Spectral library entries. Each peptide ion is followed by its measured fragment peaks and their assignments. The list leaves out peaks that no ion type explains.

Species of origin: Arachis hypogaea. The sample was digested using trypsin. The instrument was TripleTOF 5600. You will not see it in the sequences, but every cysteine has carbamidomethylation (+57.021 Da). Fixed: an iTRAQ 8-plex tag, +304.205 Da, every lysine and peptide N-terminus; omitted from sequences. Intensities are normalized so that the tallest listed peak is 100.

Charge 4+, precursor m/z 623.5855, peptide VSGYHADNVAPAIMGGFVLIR
110.0723; 53 <imm(H)>
136.0753; 86 <imm(Y)>
175.1200; 47 <y1>
262.1187; 22 <internal GGF>
288.2062; 27 <y2>
401.2827; 17 <y3>
404.2849; 26 <b1>
548.3411; 25 <b3>
647.4359; 17 <y5>
659.8332; 19 <b10++>
704.4549; 21 <y6>
711.4040; 25 <b4>
761.4631; 100 <y7>
848.4630; 22 <b5>
892.4968; 44 <y8>
1034.5317; 33 <b7>
1120.5709; 21 <a8>
1148.5454; 52 <b8>
1247.6201; 61 <b9>
P(correct): 99%

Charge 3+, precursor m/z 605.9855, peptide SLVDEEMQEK
104.0527; 20 <imm(M)>
374.1186; 12 <internal DEE>
392.2380; 81 <b1>
451.3135; 82 <y1>
477.3398; 16 <a2>
487.3176; 27 <b2-H2O>
505.3208; 100 <b2>
562.3502; 24 <y2-H2O>
576.3981; 28 <a3>
580.3609; 51 <y2>
691.3857; 29 <y3-NH3>
691.4220; 18 <a4>
708.4072; 25 <y3>
719.4346; 71 <b4>
820.4635; 19 <a5>
839.4548; 12 <y4>
848.4714; 71 <b5>
977.5078; 99 <b6>
1108.5663; 21 <b7>
P(correct): 99%